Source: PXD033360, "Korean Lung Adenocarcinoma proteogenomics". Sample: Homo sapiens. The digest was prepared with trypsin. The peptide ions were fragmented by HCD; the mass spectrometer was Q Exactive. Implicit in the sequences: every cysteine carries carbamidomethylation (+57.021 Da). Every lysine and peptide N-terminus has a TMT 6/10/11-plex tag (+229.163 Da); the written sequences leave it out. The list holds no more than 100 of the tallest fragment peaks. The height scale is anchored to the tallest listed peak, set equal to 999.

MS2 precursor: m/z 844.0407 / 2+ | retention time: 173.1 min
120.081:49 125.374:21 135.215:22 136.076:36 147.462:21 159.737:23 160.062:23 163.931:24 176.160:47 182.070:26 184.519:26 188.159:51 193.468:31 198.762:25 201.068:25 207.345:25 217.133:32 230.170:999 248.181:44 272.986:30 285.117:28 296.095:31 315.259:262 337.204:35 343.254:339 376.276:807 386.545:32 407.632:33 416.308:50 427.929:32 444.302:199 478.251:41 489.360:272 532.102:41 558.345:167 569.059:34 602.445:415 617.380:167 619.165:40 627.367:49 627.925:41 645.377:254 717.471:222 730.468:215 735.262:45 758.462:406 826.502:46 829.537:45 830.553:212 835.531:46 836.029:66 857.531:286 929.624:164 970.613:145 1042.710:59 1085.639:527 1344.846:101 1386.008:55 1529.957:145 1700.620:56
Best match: ITNSLVLDIIK
Assignment confidence: confident
Also possible: none
PTMs: only the fixed ones
Precursor mass error: -1.7 ppm
From protein: O-phosphoseryl-tRNA(Sec) selenium transferase (SEPSECS, Q9HD40)
Position in protein: 117-127
Taxon: Homo sapiens
Fragment ions: 230.170 = intact tag | 315.259 = a1 | 343.254 = b1 | 376.276 = y1 | 416.308 = a2 | 444.302 = b2 | 489.360 = y2 | 558.345 = b3 | 602.445 = y3 | 617.380 = a4 | 627.367 = b4-H2O | 645.377 = b4 | 717.471 = y4 | 730.468 = a5 | 758.462 = b5 | 829.537 = a6 | 830.553 = y5 | 835.531 = parent-NH3(2+) | 836.029 = parent-NH3(2+) 13C | 857.531 = b6 | 929.624 = y6 | 970.613 = b7 | 1042.710 = y7 | 1085.639 = b8